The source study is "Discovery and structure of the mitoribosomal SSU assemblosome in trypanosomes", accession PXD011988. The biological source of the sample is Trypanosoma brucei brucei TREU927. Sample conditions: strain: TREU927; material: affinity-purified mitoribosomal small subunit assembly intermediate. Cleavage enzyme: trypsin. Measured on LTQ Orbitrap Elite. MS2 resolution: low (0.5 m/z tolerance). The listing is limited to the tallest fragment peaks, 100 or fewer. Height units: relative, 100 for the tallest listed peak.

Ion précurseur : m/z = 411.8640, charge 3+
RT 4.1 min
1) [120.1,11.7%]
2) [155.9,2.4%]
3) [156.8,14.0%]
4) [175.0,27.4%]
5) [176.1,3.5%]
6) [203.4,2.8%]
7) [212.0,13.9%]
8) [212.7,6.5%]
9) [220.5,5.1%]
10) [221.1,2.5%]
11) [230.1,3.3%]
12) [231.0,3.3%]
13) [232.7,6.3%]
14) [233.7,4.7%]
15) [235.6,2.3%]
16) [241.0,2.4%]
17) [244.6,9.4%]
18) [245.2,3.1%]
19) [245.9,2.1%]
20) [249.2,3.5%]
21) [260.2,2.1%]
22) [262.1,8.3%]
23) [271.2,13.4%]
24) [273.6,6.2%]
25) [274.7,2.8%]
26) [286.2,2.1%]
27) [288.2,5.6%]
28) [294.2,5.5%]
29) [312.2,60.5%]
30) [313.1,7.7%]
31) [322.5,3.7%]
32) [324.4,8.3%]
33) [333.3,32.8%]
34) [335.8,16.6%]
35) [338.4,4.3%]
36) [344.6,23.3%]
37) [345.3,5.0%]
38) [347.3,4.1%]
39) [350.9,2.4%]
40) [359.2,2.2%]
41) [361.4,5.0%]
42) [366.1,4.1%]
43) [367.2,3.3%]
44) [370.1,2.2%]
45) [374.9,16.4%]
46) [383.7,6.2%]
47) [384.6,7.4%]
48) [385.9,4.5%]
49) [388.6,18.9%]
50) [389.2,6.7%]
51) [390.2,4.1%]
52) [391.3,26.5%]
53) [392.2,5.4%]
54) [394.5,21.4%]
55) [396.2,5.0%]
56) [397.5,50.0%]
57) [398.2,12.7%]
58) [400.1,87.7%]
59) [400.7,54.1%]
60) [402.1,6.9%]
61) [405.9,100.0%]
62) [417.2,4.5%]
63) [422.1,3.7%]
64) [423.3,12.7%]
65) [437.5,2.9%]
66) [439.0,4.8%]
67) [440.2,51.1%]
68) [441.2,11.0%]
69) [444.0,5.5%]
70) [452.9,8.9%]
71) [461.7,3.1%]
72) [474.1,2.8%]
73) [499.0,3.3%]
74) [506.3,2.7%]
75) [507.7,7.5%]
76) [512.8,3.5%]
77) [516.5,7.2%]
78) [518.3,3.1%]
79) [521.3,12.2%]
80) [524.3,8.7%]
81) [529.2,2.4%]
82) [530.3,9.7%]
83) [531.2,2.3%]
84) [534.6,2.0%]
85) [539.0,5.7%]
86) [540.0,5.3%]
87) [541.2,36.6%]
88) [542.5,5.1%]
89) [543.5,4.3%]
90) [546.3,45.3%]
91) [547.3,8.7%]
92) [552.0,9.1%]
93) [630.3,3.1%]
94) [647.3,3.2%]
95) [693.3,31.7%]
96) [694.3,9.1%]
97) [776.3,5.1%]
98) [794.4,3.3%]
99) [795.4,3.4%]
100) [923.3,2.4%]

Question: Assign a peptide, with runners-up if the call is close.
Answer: MREEFTQHR
Assignment confidence: 99%

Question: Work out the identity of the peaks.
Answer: 405.9 (p-H2O 3+), 312.2 (y2), 440.2 (y3), 397.5 (b6 2+), 546.3 (b4), 541.2 (y4), 693.3 (b5), 175.0 (y1), 344.6 (y5 2+), 388.6 (b6-H2O 2+), 335.8 (y5-H2O 2+), 156.8 (y2 2+), 271.2 (y4 2+ or b2-NH3), 423.3 (y3-NH3), 521.3 (b8-H2O 2+), 120.1 (Imm-F), 441.2 (y3 M+1), 530.3 (b8 2+), 694.3 (b5 M+1), 552.0 (y8 2+), 452.9 (b7-H2O 2+), 547.3 (b4 M+1), 262.1 (y4-H2O 2+), 288.2 (b2), 294.2 (y2-H2O), 417.2 (b3), 461.7 (b7 2+), 260.2 (a2)

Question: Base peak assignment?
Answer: The identity of the m/z 405.9 peak is p-H2O 3+: the whole peptide after loss of water.